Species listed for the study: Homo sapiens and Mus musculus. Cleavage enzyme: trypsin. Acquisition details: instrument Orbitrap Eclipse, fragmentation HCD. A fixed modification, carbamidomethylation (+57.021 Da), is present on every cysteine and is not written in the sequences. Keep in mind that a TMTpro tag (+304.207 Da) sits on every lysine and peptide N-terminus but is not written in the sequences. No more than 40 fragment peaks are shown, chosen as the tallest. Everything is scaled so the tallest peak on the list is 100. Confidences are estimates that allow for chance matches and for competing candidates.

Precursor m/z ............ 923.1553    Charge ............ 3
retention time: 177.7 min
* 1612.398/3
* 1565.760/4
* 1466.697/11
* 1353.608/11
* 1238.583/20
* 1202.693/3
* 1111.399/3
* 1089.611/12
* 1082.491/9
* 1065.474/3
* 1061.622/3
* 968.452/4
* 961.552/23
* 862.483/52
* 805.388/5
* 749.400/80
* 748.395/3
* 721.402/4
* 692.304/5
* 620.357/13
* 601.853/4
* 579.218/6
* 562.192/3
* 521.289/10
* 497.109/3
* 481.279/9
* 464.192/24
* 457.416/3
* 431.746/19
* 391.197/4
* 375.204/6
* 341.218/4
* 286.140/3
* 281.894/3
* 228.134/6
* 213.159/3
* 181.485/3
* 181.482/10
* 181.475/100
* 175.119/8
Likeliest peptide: SEVELVQLVIDGVNYLIDCER, 0.99
Molecular formula: C115[13C]7H200N28[15N]2O40S; Monoisotopic mass: 2766.4434 Da; Error: +0.2 ppm; Share of listed intensity explained: 66%; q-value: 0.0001; Order not shown by the fragments: S1-E2, G12-V13, C19-E20
Ion assignments: 175.119 = y1, 213.159 = int. LV, 228.134 = int. VQ, 286.140 = int. IDG, 341.218 = int. LVQ, 391.197 = int. NYL, 464.192 = y3, 521.289 = b2, 562.192 = y4-NH3, 579.218 = y4, 620.357 = b3, 692.304 = y5, 721.402 = a4, 749.400 = b4, 805.388 = y6, 862.483 = b5, 961.552 = b6, 968.452 = y7, 1061.622 = a7, 1065.474 = y8-NH3, 1082.491 = y8, 1089.611 = b7, 1202.693 = b8, 1238.583 = y10, 1353.608 = y11, 1466.697 = y12, 1565.760 = y13